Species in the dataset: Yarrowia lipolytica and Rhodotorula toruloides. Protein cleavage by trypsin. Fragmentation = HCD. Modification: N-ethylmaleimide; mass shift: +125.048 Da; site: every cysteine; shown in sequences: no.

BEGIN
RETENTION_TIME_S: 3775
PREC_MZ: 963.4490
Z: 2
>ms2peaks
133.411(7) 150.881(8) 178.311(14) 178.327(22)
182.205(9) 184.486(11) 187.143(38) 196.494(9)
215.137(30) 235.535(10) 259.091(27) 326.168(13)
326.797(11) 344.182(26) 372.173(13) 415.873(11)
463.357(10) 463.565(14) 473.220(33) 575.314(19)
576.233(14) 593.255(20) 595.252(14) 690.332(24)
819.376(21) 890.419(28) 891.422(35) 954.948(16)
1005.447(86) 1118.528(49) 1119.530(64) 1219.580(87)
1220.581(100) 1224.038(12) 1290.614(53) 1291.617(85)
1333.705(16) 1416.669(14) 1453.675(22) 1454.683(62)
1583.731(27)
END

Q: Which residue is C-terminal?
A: R = arginine.

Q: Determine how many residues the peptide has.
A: Its length is 17 residues.

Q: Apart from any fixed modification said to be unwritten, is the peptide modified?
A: The answer is no.

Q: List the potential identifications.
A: TLEEYATLDAEDESLAR (confident, 99%)

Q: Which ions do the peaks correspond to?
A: {"a2+": 187.143, "b2+": 215.137, "EE internal": 259.091, "b3-H2O+": 326.168, "b3+": 344.182, "LEE internal": 372.173, "b4+": 473.220, "y5+": 575.314, "y6+": 690.332, "y7+": 819.376, "y8+": 890.419, "p-NH3++": 954.948, "y9+": 1005.447, "y10+": 1118.528, "y10+ 13C": 1119.530, "y11+": 1219.580, "y11+ 13C": 1220.581, "y12+": 1290.614, "y13+": 1453.675}

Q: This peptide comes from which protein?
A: Rho GDP-dissociation inhibitor (Rt10032_c09g4008, A0A511KHY5, Rhodotorula toruloides), residues 31 to 47; it is shared, with other genes numbering 2.

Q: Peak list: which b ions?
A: b2, b3 and b4.

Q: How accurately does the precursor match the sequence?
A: Calculation gives m/z 963.4524, hence an error of -3.5 ppm.